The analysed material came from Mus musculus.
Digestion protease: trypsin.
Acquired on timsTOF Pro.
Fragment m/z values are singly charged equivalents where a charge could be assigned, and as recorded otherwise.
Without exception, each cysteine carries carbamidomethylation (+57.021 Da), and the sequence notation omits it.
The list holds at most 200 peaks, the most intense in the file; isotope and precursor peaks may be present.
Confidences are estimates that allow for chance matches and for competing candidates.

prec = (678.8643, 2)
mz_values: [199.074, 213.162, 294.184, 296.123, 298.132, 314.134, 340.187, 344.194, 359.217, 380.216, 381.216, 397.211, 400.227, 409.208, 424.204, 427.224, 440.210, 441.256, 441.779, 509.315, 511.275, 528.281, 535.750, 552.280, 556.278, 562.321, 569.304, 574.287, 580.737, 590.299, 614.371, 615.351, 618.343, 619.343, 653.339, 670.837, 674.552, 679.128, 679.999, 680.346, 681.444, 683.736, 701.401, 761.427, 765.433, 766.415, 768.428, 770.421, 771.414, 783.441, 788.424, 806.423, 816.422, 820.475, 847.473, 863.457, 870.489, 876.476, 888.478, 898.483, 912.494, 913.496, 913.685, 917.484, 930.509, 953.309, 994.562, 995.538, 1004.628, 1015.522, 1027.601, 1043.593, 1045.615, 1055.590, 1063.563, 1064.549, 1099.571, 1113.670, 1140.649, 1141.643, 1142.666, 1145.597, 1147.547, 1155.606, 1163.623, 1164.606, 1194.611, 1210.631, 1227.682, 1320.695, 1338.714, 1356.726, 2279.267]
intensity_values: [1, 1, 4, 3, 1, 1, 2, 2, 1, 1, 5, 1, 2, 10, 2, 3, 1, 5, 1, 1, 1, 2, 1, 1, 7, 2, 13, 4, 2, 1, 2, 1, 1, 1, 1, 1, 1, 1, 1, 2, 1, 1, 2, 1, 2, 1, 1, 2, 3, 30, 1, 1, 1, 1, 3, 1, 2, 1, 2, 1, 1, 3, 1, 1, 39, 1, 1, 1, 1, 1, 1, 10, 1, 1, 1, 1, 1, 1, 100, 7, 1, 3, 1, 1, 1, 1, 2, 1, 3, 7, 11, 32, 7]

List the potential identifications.
ESPIFK[+86.0368]QFFK
How sure: 90%

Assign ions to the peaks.
199.074 b2-H2O; 294.184 y2; 296.123 b3-H2O; 314.134 b3; 409.208 b4-H2O; 427.224 b4; 441.256 y3; 552.280 y4-NH3; 556.278 b5-H2O; 562.321 y8-NH3^2; 569.304 y4; 574.287 b5; 766.415 y5-NH3; 770.421 b6-H2O; 783.441 y5; 788.424 b6; 847.473 int(PIFK[+86.0368]QF); 898.483 b7-H2O; 913.496 y6-NH3; 930.509 y6; 1043.593 y7; 1063.563 b8; 1140.649 y8; 1141.643 y8+i; 1210.631 b9; 1227.682 y9; 1356.726 parent

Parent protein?
Macrophage-capping protein (Capg, P24452), residues 340 to 349.

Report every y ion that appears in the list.
y2, y3, y4, y5, y6, y7, y8 and y9.

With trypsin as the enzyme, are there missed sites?
Zero.

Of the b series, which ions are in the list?
b3, b4, b5, b6, b8 and b9.